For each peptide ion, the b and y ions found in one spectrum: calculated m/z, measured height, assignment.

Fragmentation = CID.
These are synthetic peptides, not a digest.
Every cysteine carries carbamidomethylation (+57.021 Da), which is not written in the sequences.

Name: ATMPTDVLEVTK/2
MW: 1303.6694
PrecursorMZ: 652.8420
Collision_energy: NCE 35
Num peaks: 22
248.1605 2 y2
304.1326 1 b3
347.2289 3 y3
401.1853 1 b4
402.2291 1 y7^2+
452.7529 1 y8^2+
476.2715 7 y4
501.2793 67 y9^2+
566.7996 100 y10^2+
589.3555 9 y5
617.2599 4 b6
617.3234 4 y11^2+
688.4240 4 y6
716.3284 2 b7
803.4509 3 y7
829.4124 3 b8
904.4986 4 y8
958.4550 2 b9
1001.5513 82 y9
1057.5234 2 b10
1132.5918 8 y10
1158.5710 1 b11

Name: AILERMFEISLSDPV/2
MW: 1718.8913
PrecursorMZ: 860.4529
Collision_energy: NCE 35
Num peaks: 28
298.2125 3 b3
330.1660 13 y3
417.1980 7 y4
427.2551 1 b4
431.2362 2 b7^2+
495.7575 1 b8^2+
530.2820 8 y5
552.2995 1 b9^2+
583.3562 4 b5
595.8156 2 b10^2+
617.3141 43 y6
647.3290 2 y11^2+
652.3575 2 b11^2+
711.8503 3 y12^2+
714.3967 9 b6
730.3981 27 y7
753.3871 10 b13^2+
768.3923 3 y13^2+
801.9135 9 b14^2+
990.5077 22 b8
1006.5092 3 y9
1103.5918 100 b9
1137.5497 1 y10
1190.6238 13 b10
1303.7079 25 b11
1390.7399 17 b12
1422.6934 1 y12
1505.7668 44 b13

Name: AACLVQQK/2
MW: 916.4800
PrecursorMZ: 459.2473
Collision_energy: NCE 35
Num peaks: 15
143.0815 3 b2
147.1128 2 y1
275.1714 6 y2
303.1122 18 b3
388.2102 100 y6^2+
403.2299 19 y3
416.1962 12 b4
423.7287 11 y7^2+
502.2984 27 y4
515.2646 18 b5
615.3824 26 y5
643.3232 5 b6
771.3818 6 b7
775.4131 23 y6
846.4502 1 y7